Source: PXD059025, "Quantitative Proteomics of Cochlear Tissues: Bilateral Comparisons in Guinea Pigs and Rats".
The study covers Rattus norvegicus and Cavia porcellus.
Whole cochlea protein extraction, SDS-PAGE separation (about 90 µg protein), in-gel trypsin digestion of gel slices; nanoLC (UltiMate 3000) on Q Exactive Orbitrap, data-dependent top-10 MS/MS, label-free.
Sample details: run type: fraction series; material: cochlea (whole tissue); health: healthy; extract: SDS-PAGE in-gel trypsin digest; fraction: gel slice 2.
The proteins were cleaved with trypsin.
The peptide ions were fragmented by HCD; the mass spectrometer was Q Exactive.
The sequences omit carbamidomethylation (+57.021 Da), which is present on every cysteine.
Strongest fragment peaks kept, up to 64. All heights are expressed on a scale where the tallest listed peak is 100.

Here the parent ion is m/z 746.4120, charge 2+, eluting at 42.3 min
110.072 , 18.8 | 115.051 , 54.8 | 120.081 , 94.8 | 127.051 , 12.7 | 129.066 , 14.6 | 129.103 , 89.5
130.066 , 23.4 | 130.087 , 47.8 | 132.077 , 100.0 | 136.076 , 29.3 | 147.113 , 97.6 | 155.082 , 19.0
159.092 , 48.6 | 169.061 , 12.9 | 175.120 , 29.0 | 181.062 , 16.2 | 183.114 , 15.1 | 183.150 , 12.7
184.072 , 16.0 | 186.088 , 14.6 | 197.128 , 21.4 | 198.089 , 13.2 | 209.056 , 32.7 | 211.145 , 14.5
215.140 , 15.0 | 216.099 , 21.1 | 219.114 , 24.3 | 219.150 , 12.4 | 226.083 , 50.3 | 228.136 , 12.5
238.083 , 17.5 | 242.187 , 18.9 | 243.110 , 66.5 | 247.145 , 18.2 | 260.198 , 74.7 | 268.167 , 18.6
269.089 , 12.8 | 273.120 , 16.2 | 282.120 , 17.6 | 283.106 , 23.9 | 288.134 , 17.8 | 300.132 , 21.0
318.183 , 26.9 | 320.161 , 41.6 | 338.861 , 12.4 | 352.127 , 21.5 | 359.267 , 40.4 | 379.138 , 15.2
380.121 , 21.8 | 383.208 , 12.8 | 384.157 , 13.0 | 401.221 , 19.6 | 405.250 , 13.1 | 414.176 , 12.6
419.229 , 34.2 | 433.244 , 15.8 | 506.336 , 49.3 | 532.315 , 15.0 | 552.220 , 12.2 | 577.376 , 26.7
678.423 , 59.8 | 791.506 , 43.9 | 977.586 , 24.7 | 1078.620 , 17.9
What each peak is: y1 at 147.113, y2 at 260.198, y3 at 359.267, y4 at 506.336, y5 at 577.376, y6 at 678.423, y7 at 791.506, y8 at 977.586, b2 at 243.110, b3 at 300.132, b4 at 414.176, y1-H2O at 129.103, y1-NH3 at 130.087, y2-H2O at 242.187, b2-NH3 at 226.083, b3-H2O at 282.120, b3-NH3 at 283.106, QG internal at 186.088, LT-H2O internal at 197.128, NT-H2O internal at 198.089, LT internal at 215.140, NT internal at 216.099, AF internal at 219.114, FV-CO internal at 219.150, FV internal at 247.145, GNT internal at 273.120, TW internal at 288.134, AFV internal at 318.183, TAF internal at 320.161, TWL-H2O internal at 383.208, TWL internal at 401.221, TAFV internal at 419.229, LTAF internal at 433.244, immonium F at 120.081, immonium W at 159.092
Plausible peptides:
- NQGNTWLTAFVLK, favoured
- GGQGNTWLTAFVLK, outside chance
Another sequence also explains some of the peaks.
Precursor neutral mass: 1490.809 Da